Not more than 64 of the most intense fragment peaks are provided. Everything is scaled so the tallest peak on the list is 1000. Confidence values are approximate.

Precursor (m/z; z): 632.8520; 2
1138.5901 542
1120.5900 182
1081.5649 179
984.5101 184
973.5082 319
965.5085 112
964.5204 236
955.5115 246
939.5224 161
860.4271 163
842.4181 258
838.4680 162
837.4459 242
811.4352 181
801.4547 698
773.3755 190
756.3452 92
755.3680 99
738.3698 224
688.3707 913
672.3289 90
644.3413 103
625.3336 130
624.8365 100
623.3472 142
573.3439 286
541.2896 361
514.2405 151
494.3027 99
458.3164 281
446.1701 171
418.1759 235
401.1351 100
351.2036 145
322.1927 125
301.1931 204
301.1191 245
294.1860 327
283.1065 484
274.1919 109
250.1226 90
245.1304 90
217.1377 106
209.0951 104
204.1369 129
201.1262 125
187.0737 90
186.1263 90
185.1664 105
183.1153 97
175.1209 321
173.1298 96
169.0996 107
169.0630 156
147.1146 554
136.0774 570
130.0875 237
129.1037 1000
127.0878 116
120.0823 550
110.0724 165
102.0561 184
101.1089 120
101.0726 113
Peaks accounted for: {"y1 +K": 147.1146, "y2 +G": 204.1369, "y3 +F": 351.2036, "y8": 838.4680, "y9 +T": 939.5224, "b5": 514.2405, "y1-H2O": 129.1037, "y1-NH3": 130.0875, "y2-H2O": 186.1263, "b2-H2O": 209.0951, "a1": 102.0561, "Imm-K": 101.1089, "Imm-F": 120.0823}
Rank 1: EPVTSTSLVFGK
Estimated confidence: 85%
Calculated mass: 1263.6711 Da; Share of listed intensity explained: 25%; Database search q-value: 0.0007; Taxon: Homo sapiens; Observed mass: 1263.689 Da; Termini: one end was not made by the enzyme

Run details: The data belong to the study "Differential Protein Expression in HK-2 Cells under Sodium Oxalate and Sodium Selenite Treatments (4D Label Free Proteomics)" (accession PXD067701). The sample was obtained from Homo sapiens. Enzyme: trypsin. Spectra were recorded on Q Exactive using HCD fragmentation.